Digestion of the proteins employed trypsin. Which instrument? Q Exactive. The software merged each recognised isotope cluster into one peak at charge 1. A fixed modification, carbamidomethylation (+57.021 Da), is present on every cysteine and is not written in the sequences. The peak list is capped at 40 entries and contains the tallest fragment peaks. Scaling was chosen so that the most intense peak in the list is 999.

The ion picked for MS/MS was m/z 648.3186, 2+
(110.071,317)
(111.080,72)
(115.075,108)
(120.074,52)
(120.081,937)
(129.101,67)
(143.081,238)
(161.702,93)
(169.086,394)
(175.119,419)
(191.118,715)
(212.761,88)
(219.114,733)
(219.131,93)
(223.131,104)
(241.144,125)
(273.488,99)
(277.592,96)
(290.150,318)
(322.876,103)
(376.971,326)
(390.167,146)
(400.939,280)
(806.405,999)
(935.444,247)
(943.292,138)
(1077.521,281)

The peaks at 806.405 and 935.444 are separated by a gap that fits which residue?
The spacing of 129.039 matches glutamate (E), whose residue mass is 129.043.

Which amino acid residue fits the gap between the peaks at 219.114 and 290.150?
gap=71.036; residue=alanine (A); residue mass=71.037

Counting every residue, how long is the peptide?
The peptide is 11 residues long.

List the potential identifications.
AFAAEPYEIER (firm, 99%)

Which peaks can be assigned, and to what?
y1+ = 175.119 | y6+ = 806.405 | y7+ = 935.444 | y9+ = 1077.521 | b2+ = 219.114 | b3+ = 290.150 | a2+ = 191.118 | int AA = 143.081 | int EPY = 390.167 | immonium F = 120.081

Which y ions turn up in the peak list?
y1, y6, y7 and y9.